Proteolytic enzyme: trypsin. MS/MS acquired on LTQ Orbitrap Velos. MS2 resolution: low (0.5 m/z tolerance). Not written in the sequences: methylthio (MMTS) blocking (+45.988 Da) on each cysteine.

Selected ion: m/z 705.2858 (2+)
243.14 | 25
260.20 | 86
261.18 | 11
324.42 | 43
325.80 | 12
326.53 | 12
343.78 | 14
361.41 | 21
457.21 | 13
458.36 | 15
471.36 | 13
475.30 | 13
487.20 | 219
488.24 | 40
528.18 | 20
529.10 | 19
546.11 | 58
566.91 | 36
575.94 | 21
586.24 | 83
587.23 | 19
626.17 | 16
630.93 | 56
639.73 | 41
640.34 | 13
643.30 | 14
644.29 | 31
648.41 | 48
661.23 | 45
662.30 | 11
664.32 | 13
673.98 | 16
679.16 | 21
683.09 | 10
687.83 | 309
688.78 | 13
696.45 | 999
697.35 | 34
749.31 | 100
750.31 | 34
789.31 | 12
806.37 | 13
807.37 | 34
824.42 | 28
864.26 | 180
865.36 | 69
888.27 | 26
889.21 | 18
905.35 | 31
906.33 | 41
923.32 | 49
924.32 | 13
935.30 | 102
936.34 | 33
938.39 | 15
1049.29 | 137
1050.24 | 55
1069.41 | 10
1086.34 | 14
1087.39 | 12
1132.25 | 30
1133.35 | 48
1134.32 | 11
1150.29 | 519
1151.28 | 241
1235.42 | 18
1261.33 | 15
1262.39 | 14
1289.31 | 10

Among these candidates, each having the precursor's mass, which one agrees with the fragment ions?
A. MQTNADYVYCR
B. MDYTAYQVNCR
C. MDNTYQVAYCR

Selected: A, MQTNADYVYCR. Per candidate, the matched b and y ions number 19 for A, 4 for B and 8 for C.

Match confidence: very high, 99%
Peak assignments: 487.20 y3, 586.24 y4, 749.31 y5, 864.26 y6, 935.30 y7, 1049.29 y8, 1150.29 y9, 575.94 y9(2+), 639.73 y10(2+), 260.20 b2, 546.11 b5, 661.23 b6, 824.42 b7, 923.32 b8, 1133.35 y9-NH3, 243.14 b2-NH3, 528.18 b5-H2O, 644.29 b6-NH3, 807.37 b7-NH3, 905.35 b8-H2O, 906.33 b8-NH3, 696.45 p-H2O(2+), 488.24 y3 13C, 587.23 y4 13C, 662.30 b6 13C, 750.31 y5 13C, 865.36 y6 13C, 924.32 b8 13C, 936.34 y7 13C, 1050.24 y8 13C, 1134.32 y9-NH3 13C, 1151.28 y9 13C